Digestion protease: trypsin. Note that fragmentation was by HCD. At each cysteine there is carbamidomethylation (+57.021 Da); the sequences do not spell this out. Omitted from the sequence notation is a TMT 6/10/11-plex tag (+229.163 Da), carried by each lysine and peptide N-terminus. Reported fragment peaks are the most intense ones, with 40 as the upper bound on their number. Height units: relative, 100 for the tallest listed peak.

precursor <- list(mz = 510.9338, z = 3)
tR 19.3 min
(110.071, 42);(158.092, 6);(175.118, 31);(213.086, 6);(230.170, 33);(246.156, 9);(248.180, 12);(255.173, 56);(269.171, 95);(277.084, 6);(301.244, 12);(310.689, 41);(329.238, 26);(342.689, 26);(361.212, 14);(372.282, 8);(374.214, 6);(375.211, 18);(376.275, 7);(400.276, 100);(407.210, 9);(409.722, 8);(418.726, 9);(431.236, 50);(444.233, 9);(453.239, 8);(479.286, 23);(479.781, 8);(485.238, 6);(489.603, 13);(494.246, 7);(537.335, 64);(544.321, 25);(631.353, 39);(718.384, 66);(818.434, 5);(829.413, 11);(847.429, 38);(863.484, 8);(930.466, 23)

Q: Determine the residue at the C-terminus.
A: Arginine, symbol R.

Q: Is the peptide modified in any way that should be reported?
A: Yes, namely oxidation on M4.

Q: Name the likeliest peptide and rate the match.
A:
1. VAHM(ox)ESSLGQAR (prob. 99%)

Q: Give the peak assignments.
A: 110.071 H immonium, 158.092 y1-NH3, 175.118 y1, 230.170 intact tag, 246.156 y2, 269.171 b3^2+, 277.084 internal-M(ox)E, 301.244 a1, 329.238 b1, 342.689 b4^2+, 372.282 a2, 374.214 y3, 400.276 b2, 407.210 b5^2+, 431.236 y4, 485.238 b7-H2O^2+, 489.603 parent-CH4SO^3+, 494.246 b7^2+, 537.335 b3, 544.321 y5, 631.353 y6, 718.384 y7, 829.413 y8-H2O, 847.429 y8, 930.466 y9-CH4SO

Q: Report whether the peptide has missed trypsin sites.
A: Missed cleavages: none.

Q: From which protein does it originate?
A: Nestin (Nes, Q6P5H2, Mus musculus), residues 198 to 209.

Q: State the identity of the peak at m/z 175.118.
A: m/z 175.118 is labelled y1, which refers to the last residue (R), charge 1+.

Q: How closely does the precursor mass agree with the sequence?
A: Using the theoretical m/z of 510.9347, one obtains an error of -1.8 ppm.